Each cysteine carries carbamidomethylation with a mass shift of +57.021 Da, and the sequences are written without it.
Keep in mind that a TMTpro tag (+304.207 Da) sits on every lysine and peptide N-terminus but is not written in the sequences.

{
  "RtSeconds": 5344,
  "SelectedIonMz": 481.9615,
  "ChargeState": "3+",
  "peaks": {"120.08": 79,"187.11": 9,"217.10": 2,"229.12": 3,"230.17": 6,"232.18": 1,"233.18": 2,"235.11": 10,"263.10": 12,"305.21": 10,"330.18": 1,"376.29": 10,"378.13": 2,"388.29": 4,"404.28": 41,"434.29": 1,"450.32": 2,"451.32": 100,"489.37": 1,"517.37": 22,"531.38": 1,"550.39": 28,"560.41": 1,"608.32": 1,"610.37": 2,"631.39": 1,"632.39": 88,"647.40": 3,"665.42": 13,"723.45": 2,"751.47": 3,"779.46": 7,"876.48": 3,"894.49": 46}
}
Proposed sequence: VLDFDVK
Probability correct: 0.99
Next best: none
Modified residues: only the fixed ones
Chemical formula: C55[13C]14H112N10[15N]4O18
Calculated monoisotopic mass: 1442.8630 Da
Share of listed intensity explained: 93%
Bond coverage: 6 of 6
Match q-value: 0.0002
Precursor neutral mass: 1442.863 Da
Residues the ladder does not order: none
Peak assignments:
* 120.08 = imm(F)
* 229.12 = internal-LD
* 235.11 = internal-DF-CO
* 263.10 = internal-DF
* 305.21 = whole tag
* 376.29 = a1
* 378.13 = internal-DFD
* 404.28 = b1
* 434.29 = y1-NH3
* 451.32 = y1
* 489.37 = a2
* 517.37 = b2
* 550.39 = y2
* 632.39 = b3
* 647.40 = y3-H2O
* 665.42 = y3
* 751.47 = a4
* 779.46 = b4
* 876.48 = b5-H2O
* 894.49 = b5

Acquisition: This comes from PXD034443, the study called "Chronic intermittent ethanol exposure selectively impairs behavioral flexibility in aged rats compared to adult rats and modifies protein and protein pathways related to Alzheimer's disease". The material is from Rattus norvegicus. The protein sample was treated with trypsin for digestion. These spectra were measured on Q Exactive HF.